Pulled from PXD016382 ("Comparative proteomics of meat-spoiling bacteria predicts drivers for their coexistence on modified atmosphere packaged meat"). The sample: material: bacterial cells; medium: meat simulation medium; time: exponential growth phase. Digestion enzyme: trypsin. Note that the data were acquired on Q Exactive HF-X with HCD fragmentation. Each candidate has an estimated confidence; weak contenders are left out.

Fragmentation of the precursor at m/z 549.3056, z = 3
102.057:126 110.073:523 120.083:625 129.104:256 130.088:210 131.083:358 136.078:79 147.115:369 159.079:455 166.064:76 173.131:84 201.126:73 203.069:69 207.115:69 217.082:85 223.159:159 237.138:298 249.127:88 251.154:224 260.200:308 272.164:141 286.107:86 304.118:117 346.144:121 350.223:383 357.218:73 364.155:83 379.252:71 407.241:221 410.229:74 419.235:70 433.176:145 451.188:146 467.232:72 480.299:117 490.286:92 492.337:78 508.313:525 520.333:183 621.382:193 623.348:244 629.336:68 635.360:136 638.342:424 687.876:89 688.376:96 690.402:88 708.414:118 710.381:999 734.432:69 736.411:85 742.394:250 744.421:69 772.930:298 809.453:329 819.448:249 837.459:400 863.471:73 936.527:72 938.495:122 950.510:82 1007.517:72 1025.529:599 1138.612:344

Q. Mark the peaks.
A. 147.115 y1+ +K, 260.200 y2+ +I, 623.348 y5+ +DTF, 710.381 y6+ +S, 809.453 y7+ +V, 938.495 y8+ +E, 1025.529 y9+ +S, 1138.612 y10+ +I, 638.342 y11++ +H, 687.876 y12++ +V, 744.421 y13++ +L, 772.930 y14++ +G, 159.079 b2+ +TG, 272.164 b3+ +L, 621.382 b6+ +VHI, 708.414 b7+ +S, 837.459 b8+ +E, 419.235 b8++, 936.527 b9+ +V, 129.104 y1-H2O+, 130.088 y1-NH3+, 1007.517 y9-H2O+, 629.336 y11-H2O++, 490.286 b5-H2O+, 690.402 b7-H2O+, 819.448 b8-H2O+, 410.229 b8-H2O++, 131.083 a2+, 173.131 internal IS-CO, 201.126 internal IS, 203.069 internal SD, 223.159 internal HI-CO, 237.138 internal VH, 249.127 internal TF, 251.154 internal HI, 286.107 internal SDT-H2O, 304.118 internal SDT, 350.223 internal LVH, 451.188 internal SDTF, 467.232 internal HISE, 102.057 imm(E), 110.073 imm(H), 120.083 imm(F), 688.376 y12++ M+1

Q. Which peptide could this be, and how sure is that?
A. TGLVHISEVSDTFIK [0.99]
Likely also present: FSEVFEAIR, 2+, precursor 549.29. Ions: 364.155 b3+, 635.360 y5+, 734.432 y6+, 863.471 y7+, 950.510 y8+